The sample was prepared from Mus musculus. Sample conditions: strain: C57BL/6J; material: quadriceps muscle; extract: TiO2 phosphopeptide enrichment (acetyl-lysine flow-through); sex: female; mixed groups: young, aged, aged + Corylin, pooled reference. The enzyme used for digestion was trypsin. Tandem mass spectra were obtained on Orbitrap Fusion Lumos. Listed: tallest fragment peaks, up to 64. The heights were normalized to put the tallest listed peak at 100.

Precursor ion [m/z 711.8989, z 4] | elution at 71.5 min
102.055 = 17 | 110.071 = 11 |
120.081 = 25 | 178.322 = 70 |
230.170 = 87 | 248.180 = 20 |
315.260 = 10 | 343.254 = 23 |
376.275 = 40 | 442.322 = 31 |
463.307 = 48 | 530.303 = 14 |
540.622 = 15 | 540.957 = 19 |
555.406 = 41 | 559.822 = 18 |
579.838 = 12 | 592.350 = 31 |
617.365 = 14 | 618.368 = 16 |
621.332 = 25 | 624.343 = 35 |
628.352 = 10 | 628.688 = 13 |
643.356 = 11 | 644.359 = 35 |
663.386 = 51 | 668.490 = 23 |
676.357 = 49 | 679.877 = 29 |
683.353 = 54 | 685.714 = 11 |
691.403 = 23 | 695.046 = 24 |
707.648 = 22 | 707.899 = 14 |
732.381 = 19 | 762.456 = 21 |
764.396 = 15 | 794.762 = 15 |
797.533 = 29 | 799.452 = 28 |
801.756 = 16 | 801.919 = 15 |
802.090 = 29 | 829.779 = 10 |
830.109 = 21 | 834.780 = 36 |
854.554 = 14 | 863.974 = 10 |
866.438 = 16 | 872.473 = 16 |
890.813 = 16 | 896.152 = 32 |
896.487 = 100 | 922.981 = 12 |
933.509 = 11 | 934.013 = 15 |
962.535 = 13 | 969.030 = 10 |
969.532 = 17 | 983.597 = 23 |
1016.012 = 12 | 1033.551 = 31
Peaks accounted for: 376.28: y1 | 463.31: y2 | 592.35: y3 | 663.39: y4 | 762.46: y5 | 962.54: y7 | 559.82: y8 2+ | 624.34: y9 2+ | 732.38: y11 2+ | 540.62: y12 3+ | 621.33: y14 3+ | 683.35: y16 3+ | 801.76: y19 3+ | 834.78: y20 3+ | 343.25: b1 | 442.32: b2 | 555.41: b3 | 668.49: b4 | 797.53: b5 | 854.55: b6 | 983.60: b7 | 799.45: b12 2+ | 863.97: b13 2+ | 628.35: b14 3+ | 695.05: b16 3+ | 794.76: b19 3+ | 801.92: y12-NH3 2+ | 866.44: y13-NH3 2+ | 922.98: y14-NH3 2+ | 1016.01: y16-NH3 2+ | 933.51: b14-NH3 2+ | 969.03: b15-NH3 2+ | 1033.55: b16-NH3 2+ | 315.26: a1 | 707.65: p-NH3 4+ | 102.06: Imm-E | 230.17: whole tag | 540.96: y12 3+ isotope | 628.69: b14 3+ isotope | 707.90: p-NH3 4+ isotope | 802.09: y19 3+ isotope | 934.01: b14-NH3 2+ isotope | 969.53: b15-NH3 2+ isotope
Proposed sequence: (+229.16)-LVILEGELERSEERAEVAESK(+229.16)
Confidence: 99%
PTMs: a TMT 6/10/11-plex tag on the N-terminus and a TMT 6/10/11-plex tag on K21 | Chemical formula: C117[13C]8H212N30[15N]2O42 | Precursor mass error: +0.7 ppm | Intensity explained: 65% | Bond coverage: 17 of 20 | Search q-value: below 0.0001 | Source protein: Tropomyosin beta chain (Tpm2, P58774) | Protein positions: 169-189 | Protein's organism: Mus musculus | Measured neutral mass: 2843.566 Da | Order not shown by the fragments: L8-E9, S11-E12, A15-E16